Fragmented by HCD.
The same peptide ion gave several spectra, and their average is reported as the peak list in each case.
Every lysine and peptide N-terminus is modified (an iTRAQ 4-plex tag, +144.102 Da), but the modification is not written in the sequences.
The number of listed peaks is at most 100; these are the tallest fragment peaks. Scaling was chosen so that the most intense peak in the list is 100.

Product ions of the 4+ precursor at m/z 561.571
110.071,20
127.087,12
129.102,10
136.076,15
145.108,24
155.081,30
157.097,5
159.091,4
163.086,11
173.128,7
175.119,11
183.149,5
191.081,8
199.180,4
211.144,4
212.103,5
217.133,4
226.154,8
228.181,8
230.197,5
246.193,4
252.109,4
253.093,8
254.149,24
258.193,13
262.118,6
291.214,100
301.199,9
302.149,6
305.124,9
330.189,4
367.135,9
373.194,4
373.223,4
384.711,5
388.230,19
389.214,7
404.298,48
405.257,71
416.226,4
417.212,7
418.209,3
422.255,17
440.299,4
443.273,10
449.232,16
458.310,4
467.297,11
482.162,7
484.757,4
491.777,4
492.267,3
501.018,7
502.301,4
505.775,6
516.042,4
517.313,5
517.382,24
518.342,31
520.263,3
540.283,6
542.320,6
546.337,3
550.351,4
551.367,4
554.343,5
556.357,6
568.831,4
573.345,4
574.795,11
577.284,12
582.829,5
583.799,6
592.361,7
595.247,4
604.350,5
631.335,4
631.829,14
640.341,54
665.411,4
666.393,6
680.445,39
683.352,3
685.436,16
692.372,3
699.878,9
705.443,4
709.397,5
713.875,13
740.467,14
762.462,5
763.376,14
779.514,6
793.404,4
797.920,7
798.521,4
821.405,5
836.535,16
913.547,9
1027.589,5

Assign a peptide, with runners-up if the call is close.
- LISNLLDNHDFVSIINK [very strong, 99%]

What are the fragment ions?
291.214 = y1, 405.257 = y2, 640.341 = b10²⁺, 518.342 = y3, 145.108 = intact tag, 110.071 = immonium H, 388.230 = y2-NH3, 685.436 = b5, 631.829 = b10-NH3²⁺, 258.193 = b1, 713.875 = b11²⁺, 913.547 = b7, 367.135 = int. DNH, 797.920 = b13-H2O²⁺, 482.162 = int. DNHD, 230.197 = a1, 554.343 = b4-H2O, 582.829 = b9²⁺, 1027.589 = b8, 440.299 = b3-H2O, 458.310 = b3, 798.521 = b6, 631.335 = b10-H2O²⁺

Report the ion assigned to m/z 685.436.
m/z 685.436 is b5: the first 5 residues (LISNL), charge 1+.

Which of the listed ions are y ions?
y1, y2 and y3.